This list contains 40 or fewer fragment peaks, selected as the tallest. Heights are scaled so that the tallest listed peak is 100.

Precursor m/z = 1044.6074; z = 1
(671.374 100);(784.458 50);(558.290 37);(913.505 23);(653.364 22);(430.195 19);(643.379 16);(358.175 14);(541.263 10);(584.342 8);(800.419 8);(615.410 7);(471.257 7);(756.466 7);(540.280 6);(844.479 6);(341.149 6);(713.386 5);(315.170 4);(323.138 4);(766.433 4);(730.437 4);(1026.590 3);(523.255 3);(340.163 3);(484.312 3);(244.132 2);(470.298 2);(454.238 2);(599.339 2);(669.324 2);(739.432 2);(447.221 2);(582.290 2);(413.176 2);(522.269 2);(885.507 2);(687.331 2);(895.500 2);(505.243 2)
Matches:
  SINDKIIEL	0.99
Mods: none | Mass error: +13.3 ppm | Backbone bonds with an ion: 7 of 8 | Neutral mass: 1043.600 Da
Identified fragments:
(671.374 100) <b6>;(784.458 50) <b7>;(558.290 37) <b5>;(913.505 23) <b8>;(653.364 22) <b6-H2O>;(430.195 19) <b4>;(643.379 16) <a6>;(358.175 14) <internal NDK>;(541.263 10) <b5-NH3>;(584.342 8) <none>;(800.419 8) <none>;(615.410 7) <y5>;(471.257 7) <internal INDK>;(756.466 7) <a7>;(540.280 6) <b5-H2O>;(844.479 6) <y7>;(341.149 6) <none>;(713.386 5) <none>;(315.170 4) <b3>;(323.138 4) <none>;(766.433 4) <none>;(730.437 4) <y6>;(1026.590 3) <precursor-H2O>;(523.255 3) <none>;(340.163 3) <none>;(484.312 3) <internal KIIE>;(244.132 2) <internal DK>;(470.298 2) <internal DKII>;(454.238 2) <none>;(599.339 2) <none>;(669.324 2) <none>;(739.432 2) <none>;(447.221 2) <none>;(582.290 2) <none>;(413.176 2) <none>;(522.269 2) <none>;(885.507 2) <a8>;(687.331 2) <none>;(895.500 2) <b8-H2O>;(505.243 2) <none>

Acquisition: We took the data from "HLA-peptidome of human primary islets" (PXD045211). Taxonomy: Homo sapiens. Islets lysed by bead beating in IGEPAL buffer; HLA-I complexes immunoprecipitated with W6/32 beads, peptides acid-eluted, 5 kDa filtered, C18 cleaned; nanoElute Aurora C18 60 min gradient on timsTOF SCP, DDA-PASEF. Sample details: material: pancreatic islets; clinical group: non-diabetic donor; treatment: none (untreated); extract: HLA class I-bound peptides (W6/32 immunoprecipitation). Enzyme field: none; sample not digested. Tandem mass spectra were obtained on timsTOF SCP.